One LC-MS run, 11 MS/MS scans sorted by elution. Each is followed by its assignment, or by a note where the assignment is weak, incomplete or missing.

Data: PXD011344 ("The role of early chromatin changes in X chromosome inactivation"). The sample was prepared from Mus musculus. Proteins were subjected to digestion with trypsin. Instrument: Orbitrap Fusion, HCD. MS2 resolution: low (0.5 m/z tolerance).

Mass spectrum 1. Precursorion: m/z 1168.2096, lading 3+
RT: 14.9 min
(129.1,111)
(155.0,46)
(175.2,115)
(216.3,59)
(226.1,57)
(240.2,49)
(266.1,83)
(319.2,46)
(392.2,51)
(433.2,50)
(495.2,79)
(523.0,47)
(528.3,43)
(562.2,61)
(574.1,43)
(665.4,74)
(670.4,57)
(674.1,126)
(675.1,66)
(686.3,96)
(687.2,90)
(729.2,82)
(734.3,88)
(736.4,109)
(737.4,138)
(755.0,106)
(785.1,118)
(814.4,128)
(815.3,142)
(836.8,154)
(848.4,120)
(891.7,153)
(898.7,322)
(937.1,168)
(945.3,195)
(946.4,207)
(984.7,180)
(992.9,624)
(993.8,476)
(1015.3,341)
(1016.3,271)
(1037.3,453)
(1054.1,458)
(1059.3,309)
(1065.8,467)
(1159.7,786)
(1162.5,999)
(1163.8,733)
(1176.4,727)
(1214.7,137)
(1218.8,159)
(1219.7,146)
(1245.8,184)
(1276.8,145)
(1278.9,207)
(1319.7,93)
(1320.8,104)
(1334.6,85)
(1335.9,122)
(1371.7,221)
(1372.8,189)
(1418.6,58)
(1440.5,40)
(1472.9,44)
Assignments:
y1: 175.2
y3: 319.2
y14++: 755.0
b7-NH3: 814.4
y16++: 848.4
y17++: 891.7
b8: 945.3
y9: 946.4
y20++: 1037.3
y10: 1059.3
b19++: 1065.8
y24++: 1278.9
y25++: 1335.9
y13: 1371.7
y13 13C: 1372.8
Putative peptide: LNDSQSWNEEPKPGHSSVHPQSLGPSQEEGSR isolated at M+2 (confidence 80%) or LN(deam)DSQSWNEEPKPGHSSVHPQSLGPSQEEGSR isolated at M+1 (confidence 5%) or anything else (confidence 15%)
From protein: Junctional cadherin 5-associated protein (Jcad, Q5DTX6); Precursor neutral mass: 3501.607 Da (M+2 peak)

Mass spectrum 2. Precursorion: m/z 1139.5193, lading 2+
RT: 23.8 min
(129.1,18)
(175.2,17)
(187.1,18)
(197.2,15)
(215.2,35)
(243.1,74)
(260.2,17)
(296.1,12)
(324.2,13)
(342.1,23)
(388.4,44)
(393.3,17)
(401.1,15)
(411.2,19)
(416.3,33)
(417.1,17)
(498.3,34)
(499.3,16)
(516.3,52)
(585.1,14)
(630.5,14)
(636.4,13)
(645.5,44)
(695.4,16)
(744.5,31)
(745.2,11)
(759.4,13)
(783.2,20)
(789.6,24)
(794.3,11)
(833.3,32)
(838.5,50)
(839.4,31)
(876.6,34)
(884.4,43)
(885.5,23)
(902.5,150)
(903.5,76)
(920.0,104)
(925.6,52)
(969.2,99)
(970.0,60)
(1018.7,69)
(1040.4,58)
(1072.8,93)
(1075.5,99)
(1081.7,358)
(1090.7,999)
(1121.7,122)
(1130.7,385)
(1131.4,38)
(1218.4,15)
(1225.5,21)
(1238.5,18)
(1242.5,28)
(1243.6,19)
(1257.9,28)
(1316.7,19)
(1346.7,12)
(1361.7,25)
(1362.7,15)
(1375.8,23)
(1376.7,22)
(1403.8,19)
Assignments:
a2: 215.2
b3: 342.1
y3: 388.4
b5-H2O: 498.3
y5: 645.5
y6: 744.5
y15-H3PO4++: 789.6
y15++: 838.5
y17-H3PO4++: 876.6
y18-H3PO4++: 920.0
y17++: 925.6
y18++: 969.2
y8: 1040.4
y20++: 1075.5
precursor-H3PO4++: 1090.7
precursor-H2O++: 1130.7
y10-NH3: 1225.5
y10: 1242.5
y10 13C: 1243.6
y12-H3PO4: 1346.7
y13-H3PO4: 1403.8
Putative peptide: ELVSSSSSGSDSDS(ph)EVEKKLK (confidence 65%) or ELVSSSSSGSDS(ph)DSEVEKKLK (confidence 25%)
From protein: Activated RNA polymerase II transcriptional coactivator p15 (Sub1, P11031); Precursor neutral mass: 2277.024 Da

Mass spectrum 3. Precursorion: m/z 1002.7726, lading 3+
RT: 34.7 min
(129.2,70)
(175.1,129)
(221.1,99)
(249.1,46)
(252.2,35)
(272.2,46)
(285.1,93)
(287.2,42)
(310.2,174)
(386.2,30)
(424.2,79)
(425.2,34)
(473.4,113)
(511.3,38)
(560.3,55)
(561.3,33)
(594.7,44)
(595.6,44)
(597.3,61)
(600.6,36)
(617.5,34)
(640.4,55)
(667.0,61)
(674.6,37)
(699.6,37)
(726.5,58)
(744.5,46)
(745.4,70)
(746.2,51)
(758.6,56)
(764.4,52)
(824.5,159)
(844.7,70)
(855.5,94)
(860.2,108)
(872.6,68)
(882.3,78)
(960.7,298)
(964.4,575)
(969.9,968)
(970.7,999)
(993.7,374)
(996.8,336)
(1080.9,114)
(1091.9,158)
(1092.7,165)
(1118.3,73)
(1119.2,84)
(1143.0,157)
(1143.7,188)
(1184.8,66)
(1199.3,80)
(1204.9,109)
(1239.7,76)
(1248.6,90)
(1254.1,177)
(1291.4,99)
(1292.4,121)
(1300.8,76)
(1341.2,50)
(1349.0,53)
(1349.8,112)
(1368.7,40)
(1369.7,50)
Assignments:
y1-H2O: 129.2
b3: 310.2
b4: 424.2
y4: 473.4
b5: 511.3
y5: 560.3
b6: 640.4
y11++: 667.0
y7-H3PO4: 726.5
b14-H2O++: 764.4
y7: 824.5
y8-H3PO4: 855.5
y16++: 969.9
precursor-H2O+++: 996.8
b19++: 1091.9
y21-H2O++: 1239.7
y21++: 1248.6
y22++: 1292.4
y24-H3PO4++: 1368.7
Putative peptide: TAHNSEADLEESFNEHELEPS(ph)SPKTK (confidence 65%) or TAHNSEADLEESFNEHELEPSS(ph)PKTK (confidence 25%)
From protein: PHD finger protein 6 (Phf6, Q9D4J7); Precursor neutral mass: 3005.296 Da

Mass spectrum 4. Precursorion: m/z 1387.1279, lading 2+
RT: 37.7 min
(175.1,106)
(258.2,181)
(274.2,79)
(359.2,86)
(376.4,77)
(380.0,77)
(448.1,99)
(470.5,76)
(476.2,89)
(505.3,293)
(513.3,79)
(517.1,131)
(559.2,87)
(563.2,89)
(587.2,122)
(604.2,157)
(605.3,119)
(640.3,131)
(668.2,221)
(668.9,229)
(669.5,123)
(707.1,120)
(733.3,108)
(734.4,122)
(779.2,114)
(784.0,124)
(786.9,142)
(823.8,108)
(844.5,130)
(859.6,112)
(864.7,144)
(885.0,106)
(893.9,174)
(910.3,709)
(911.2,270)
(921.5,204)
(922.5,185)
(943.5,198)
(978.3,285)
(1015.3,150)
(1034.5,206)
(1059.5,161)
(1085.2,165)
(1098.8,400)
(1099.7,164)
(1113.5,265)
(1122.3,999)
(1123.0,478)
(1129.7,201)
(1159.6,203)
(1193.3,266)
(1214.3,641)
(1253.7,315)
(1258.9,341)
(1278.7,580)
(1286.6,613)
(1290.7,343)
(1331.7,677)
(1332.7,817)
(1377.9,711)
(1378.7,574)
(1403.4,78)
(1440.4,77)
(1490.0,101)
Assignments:
b2: 258.2
a3: 359.2
y4: 448.1
y5: 505.3
b5-H2O or y6-NH3: 587.2
y6: 604.2
y7: 707.1
b6: 734.4
b8: 978.3
precursor-H2O++: 1377.9
b12-H2O: 1403.4
Putative peptide: KEESMEEDMGVRNGTATLSCVGTEAK isolated at M+1 (confidence 55%) or KEESMEEDMGVRN(deam)GTATLSCVGTEAK (confidence 35%)
From protein: MORC family CW-type zinc finger protein 3 (Morc3, F7BJB9); Precursor neutral mass: 2772.241 Da (M+1 peak)

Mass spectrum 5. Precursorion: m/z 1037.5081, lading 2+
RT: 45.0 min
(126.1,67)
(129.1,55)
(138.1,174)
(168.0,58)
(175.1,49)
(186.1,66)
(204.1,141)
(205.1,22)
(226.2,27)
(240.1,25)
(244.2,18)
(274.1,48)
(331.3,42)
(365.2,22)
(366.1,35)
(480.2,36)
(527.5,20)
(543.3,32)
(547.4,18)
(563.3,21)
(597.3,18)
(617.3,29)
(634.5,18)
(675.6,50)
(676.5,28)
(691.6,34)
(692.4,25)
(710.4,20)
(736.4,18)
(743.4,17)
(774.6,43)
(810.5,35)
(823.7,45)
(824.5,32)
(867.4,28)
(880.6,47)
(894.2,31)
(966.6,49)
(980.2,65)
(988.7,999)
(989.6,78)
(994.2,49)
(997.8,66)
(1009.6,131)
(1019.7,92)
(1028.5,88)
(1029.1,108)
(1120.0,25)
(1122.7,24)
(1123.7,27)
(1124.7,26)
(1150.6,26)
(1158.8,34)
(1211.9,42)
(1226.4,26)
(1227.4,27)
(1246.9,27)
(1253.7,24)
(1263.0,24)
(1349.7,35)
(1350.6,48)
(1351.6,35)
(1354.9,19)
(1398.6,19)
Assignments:
y1: 175.1
y2: 331.3
y4: 543.3
b6: 597.3
y5: 710.4
a9: 810.5
y7: 880.6
precursor-H3PO4++: 988.7
precursor-H2O++: 1028.5
y9: 1123.7
Putative peptide: TAQQPAGLALENVAS(ph)PDRR (confidence 75%) or anything else (confidence 25%)
Precursor neutral mass: 2073.002 Da

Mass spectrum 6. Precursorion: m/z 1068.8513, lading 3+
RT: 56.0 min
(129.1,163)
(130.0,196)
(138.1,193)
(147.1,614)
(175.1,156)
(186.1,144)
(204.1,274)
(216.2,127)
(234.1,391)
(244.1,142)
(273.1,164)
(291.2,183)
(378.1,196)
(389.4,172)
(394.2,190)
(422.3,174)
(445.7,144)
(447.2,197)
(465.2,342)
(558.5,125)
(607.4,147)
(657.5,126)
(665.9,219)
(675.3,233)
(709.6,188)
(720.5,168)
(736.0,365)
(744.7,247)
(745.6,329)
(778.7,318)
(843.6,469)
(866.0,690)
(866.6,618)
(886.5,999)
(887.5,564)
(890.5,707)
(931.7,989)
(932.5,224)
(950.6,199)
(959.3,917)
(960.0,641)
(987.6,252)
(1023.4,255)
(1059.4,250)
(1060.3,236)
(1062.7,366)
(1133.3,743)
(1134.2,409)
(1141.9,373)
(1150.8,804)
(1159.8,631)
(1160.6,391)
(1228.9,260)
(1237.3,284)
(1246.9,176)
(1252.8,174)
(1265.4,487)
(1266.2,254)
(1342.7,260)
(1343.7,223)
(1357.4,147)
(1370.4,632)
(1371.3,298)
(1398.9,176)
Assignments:
a1 or y1-H2O: 129.1
y1-NH3: 130.0
y1: 147.1
a2 or y2-H2O: 216.2
y2: 234.1
b2: 244.1
y3-H2O: 273.1
y3: 291.2
y4: 378.1
b7++: 389.4
b8++: 445.7
y5-H2O: 447.2
y5: 465.2
b10++: 558.5
b5: 607.4
b12++: 665.9
y7: 675.3
b13++: 709.6
b6: 720.5
b16++: 866.0
y10: 886.5
y10 13C: 887.5
b8: 890.5
b17++: 931.7
b9: 987.6
precursor-H2O+++: 1062.7
b22-H2O++: 1150.8
b22++: 1159.8
b25++: 1265.4
y15: 1342.7
y15 13C: 1343.7
b27++: 1370.4
Putative peptide: RSPEHLGLPQSQSALEMPNGSTPGGPISSGSQ isolated at M+1 (confidence 65%) or RSPEHLGLPQSQSALEMPN(deam)GSTPGGPISSGSQ (confidence 20%) or anything else (confidence 15%)
From protein: Serine/threonine-protein phosphatase 6 regulatory subunit 1 (Ppp6r1, Q7TSI3); Precursor neutral mass: 3203.532 Da (M+1 peak)

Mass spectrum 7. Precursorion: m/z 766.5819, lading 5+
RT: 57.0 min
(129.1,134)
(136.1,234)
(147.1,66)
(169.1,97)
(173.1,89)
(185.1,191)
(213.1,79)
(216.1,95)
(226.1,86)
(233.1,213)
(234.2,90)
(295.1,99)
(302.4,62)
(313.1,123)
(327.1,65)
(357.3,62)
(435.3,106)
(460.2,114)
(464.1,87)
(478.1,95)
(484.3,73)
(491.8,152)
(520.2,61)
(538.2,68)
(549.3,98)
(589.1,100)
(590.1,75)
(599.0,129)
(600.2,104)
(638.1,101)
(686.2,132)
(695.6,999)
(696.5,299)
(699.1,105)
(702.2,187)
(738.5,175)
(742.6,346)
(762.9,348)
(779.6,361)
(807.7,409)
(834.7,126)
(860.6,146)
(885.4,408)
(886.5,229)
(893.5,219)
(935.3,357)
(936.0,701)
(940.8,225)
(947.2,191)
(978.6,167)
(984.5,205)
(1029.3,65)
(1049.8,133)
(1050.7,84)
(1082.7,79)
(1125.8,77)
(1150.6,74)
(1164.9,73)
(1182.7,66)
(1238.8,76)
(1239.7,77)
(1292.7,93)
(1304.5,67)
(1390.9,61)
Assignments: nothing assigned
Putative peptide: not identified
Precursor neutral mass: 3827.873 Da

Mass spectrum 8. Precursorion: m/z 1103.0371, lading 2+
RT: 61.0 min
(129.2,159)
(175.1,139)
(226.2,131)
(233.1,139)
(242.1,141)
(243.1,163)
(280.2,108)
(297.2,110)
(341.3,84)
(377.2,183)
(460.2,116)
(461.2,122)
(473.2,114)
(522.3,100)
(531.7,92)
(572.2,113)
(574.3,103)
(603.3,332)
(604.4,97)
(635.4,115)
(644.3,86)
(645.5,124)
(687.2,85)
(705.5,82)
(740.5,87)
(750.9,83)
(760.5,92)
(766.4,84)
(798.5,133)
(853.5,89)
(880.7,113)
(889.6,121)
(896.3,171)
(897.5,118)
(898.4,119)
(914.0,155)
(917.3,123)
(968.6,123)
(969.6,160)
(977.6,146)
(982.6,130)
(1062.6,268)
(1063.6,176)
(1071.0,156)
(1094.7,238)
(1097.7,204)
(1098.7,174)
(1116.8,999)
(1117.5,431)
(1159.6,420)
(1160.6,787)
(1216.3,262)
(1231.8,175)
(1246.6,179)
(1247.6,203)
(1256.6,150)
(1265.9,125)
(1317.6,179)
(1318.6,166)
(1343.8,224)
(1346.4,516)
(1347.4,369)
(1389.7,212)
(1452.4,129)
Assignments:
y1: 175.1
b2: 243.1
b5-H2O: 522.3
y5: 635.4
y9: 1062.6
y9 13C: 1063.6
y10: 1159.6
y11: 1246.6
y12: 1317.6
y12 13C: 1318.6
Putative peptide: NQPTVYIAASPPNTDEMISR isolated at M+1 (confidence 90%)
Share of listed intensity explained: 16%; Cleavages seen: 7 of 19; From protein: TGF-beta-activated kinase 1 and MAP3K7-binding protein 2 (Tab2, Q99K90); Precursor neutral mass: 2204.060 Da (M+1 peak); Residues whose order the peaks leave open: N1-Q2, P3-A8, P12-D15, E16-S19

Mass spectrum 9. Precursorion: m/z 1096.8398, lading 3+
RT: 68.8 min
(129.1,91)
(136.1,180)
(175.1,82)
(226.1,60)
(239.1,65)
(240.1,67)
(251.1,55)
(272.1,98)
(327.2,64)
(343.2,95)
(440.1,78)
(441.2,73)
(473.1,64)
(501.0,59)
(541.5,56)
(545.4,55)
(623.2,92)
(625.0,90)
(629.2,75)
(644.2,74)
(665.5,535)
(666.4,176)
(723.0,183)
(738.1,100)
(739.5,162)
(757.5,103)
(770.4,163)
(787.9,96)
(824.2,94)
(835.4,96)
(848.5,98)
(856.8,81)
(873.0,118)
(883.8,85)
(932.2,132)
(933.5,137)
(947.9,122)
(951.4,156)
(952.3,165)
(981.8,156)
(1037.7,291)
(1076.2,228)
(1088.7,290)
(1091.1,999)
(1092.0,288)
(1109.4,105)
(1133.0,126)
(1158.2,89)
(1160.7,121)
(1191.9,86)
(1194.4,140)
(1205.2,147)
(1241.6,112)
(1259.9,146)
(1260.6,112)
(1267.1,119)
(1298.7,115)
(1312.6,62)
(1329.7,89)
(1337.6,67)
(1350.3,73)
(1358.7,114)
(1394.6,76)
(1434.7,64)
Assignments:
a1: 129.1
y1: 175.1
b8++: 501.0
y10++: 665.5
y11++: 723.0
b6: 770.4
y16++: 1037.7
y19++: 1194.4
y20++: 1259.9
y10-NH3: 1312.6
y10: 1329.7
Putative peptide: RQQLEDMVVDSLQWDDHREETEELMR isolated at M+1 (confidence 50%) or anything else (confidence 50%)
Precursor neutral mass: 3287.498 Da (M+1 peak)

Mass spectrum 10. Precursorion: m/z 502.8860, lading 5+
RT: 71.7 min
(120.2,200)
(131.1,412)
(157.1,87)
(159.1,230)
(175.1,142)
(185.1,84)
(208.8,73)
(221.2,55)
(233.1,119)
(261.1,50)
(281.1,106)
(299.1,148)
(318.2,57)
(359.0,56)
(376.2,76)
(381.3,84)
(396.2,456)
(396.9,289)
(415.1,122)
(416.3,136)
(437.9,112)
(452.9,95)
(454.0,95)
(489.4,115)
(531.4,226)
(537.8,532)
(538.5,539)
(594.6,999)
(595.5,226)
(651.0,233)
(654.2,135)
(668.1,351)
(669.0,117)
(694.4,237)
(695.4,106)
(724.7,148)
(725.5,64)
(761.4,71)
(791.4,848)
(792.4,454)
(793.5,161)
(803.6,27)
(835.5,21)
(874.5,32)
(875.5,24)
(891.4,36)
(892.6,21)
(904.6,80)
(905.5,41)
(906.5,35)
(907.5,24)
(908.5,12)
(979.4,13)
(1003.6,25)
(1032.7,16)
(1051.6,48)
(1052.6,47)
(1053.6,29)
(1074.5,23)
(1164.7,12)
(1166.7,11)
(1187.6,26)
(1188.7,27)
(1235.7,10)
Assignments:
immonium F: 120.2
a2: 131.1
y1-H2O: 157.1
b2: 159.1
y1: 175.1
b4++: 185.1
y3++: 208.8
y6++: 396.2
y3: 416.3
y7++: 452.9
y4: 531.4
y5: 694.4
y5 13C: 695.4
y6: 791.4
y6 13C: 792.4
b15++: 803.6
y7: 904.6
y7 13C: 905.5
y8: 1051.6
y9: 1164.7
y10: 1235.7
Putative peptide: SALPALGREHLEALFLPYDLKR isolated at M+1 (confidence 99%)
Share of listed intensity explained: 42%; Cleavages seen: 11 of 21; From protein: RNA cytidine acetyltransferase (Nat10, Q8K224); Precursor neutral mass: 2509.394 Da (M+1 peak); Residues whose order the peaks leave open: S1-A2, L3-P4, A5-E12, L20-K21

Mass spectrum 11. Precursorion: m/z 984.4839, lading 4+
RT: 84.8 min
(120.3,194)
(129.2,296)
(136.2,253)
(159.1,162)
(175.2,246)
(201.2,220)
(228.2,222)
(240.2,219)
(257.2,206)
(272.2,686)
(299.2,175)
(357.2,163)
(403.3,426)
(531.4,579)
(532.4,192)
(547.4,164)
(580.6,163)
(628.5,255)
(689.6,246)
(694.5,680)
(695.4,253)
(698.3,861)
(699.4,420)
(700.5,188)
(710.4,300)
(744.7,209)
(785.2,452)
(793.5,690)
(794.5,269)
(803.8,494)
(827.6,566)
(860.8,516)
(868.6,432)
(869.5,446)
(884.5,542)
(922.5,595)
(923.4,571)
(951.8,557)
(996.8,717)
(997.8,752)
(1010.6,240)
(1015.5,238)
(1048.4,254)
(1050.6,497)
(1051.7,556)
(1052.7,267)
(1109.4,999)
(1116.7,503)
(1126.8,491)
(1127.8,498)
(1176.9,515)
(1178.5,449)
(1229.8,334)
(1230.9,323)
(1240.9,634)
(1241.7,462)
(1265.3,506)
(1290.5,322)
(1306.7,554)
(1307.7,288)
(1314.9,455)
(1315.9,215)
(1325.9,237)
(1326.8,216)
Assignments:
immonium Y: 136.2
y1: 175.2
y2: 272.2
b3 or b6++: 357.2
y3: 403.3
y5: 531.4
y5 13C: 532.4
y6: 694.5
y6 13C: 695.4
y7: 793.5
y8: 922.5
b28+++: 1048.4
y9: 1050.6
b20++: 1116.7
b10: 1127.8
y10 or b32+++: 1178.5
b11: 1240.9
b11 13C: 1241.7
y11: 1306.7
y11 13C: 1307.7
Putative peptide: LKDIN(deam)KVAEDLESEGLM(ox)AEEVQAVQQQEVYGAMPR (confidence 40%) or LKDINKVAEDLESEGLM(ox)AEEVQAVQ(deam)QQEVYGAMPR (confidence 15%) or LKDINKVAEDLESEGLM(ox)AEEVQAVQQQEVYGAMPR isolated at M+1 (confidence 15%) or LKDINKVAEDLESEGLM(ox)AEEVQ(deam)AVQQQEVYGAMPR (confidence 10%) or anything else (confidence 20%)
From protein: Spectrin alpha chain, non-erythrocytic 1 (Sptan1, P16546); Precursor neutral mass: 3933.906 Da